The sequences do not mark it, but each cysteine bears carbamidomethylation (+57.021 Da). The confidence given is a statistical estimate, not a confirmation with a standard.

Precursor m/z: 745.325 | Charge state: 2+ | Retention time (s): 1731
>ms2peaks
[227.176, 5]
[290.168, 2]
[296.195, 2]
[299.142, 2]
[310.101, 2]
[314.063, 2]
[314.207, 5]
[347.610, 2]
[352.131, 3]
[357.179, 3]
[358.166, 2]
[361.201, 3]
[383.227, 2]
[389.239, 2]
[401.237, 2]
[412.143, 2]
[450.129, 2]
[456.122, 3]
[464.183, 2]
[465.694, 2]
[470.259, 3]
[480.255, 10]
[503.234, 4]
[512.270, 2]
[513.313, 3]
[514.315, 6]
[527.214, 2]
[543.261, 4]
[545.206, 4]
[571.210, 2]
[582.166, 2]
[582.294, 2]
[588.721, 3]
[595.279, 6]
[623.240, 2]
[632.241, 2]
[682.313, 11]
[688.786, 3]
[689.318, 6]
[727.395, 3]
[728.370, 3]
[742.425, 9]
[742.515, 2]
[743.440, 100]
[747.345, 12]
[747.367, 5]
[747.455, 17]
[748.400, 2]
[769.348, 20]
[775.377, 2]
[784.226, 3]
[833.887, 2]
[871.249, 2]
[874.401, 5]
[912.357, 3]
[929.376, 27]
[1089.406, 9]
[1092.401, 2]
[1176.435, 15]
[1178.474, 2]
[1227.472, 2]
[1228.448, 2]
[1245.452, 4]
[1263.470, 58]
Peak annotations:
mz,ion
480.255,y4
595.279,y5 +D
682.313,y6 +S
769.348,y7 +S
929.376,y8 +C
1089.406,y9 +C
545.206,y9++
1176.435,y10 +S
588.721,y10++
1263.470,y11 +S
632.241,y11++
688.786,y12++ +I
227.176,b2 +LI
314.207,b3 +S
401.237,b4 +S
912.357,y8-NH3
1245.452,y11-H2O
623.240,y11-H2O++
296.195,b3-H2O
383.227,b4-H2O
543.261,b5-H2O
450.129,internal CSSD
Candidates, best first:
1. LISSCCSSDSFAR [0.99]
Mods: only the fixed ones | Elemental formula: C59H96N18O23S2 | Bond coverage: 9 of 12 | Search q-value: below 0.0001 | Order not shown by the fragments: S10-R13

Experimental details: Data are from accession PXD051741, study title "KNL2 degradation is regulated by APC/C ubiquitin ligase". The sample is from Arabidopsis thaliana. Sample details: extract: IgG bead affinity purification, in-gel tryptic digest. Digested with trypsin. The peptides were measured on maXis.